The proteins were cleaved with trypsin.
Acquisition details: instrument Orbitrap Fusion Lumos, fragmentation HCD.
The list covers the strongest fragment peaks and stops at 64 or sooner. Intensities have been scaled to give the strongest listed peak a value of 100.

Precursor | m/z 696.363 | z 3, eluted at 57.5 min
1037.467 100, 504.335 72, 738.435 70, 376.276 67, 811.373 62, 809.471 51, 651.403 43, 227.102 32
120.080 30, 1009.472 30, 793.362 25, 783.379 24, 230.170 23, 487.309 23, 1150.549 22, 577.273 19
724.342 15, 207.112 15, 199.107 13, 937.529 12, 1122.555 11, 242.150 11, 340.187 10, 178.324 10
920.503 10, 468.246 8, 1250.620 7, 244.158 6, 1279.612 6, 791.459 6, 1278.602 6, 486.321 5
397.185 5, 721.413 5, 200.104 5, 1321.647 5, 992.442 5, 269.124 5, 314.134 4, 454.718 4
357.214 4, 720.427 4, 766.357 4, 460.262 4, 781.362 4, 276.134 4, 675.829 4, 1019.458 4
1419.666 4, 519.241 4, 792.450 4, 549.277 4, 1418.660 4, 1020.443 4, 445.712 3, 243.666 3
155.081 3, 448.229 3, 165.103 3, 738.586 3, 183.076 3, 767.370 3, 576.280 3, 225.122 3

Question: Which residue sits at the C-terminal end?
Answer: K, lysine.

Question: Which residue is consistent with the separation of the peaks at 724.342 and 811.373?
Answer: They sit 87.031 apart, and that matches serine (S) (residue mass 87.032).

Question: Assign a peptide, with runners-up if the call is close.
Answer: RFGSEFSPELQASFQK[TMT6plex], probability 99%

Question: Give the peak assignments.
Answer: y1 = 376.28; y2 = 504.34; y3 = 651.40; y4 = 738.44; y5 = 809.47; y6 = 937.53; b4 = 448.23; b5 = 577.27; b6 = 724.34; b7 = 811.37; b8++ = 454.72; b9 = 1037.47; b9++ = 519.24; b10 = 1150.55; b11 = 1278.60; y2-H2O = 486.32; y2-NH3 = 487.31; y2-NH3++ = 244.16; y4-H2O = 720.43; y4-NH3 = 721.41; y5-H2O = 791.46; y5-NH3 = 792.45; y6-NH3 = 920.50; y6-H2O++ = 460.26; b7-H2O = 793.36; b7-H2O++ = 397.19; b8-H2O++ = 445.71; b9-H2O = 1019.46; b9-NH3 = 1020.44; b13-H2O = 1418.66; b13-NH3 = 1419.67; b14-H2O++ = 783.38; a5 = 549.28; a9 = 1009.47; a10 = 1122.56; a11 = 1250.62; int. PE-CO = 199.11; int. QA = 200.10; int. PE = 227.10; int. LQ = 242.15; int. FQ = 276.13; int. SPE = 314.13; int. PEL = 340.19; int. PELQ = 468.25; F immonium = 120.08; intact tag = 230.17; b11 13C = 1279.61

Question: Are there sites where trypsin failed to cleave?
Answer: The count is 1, after R1.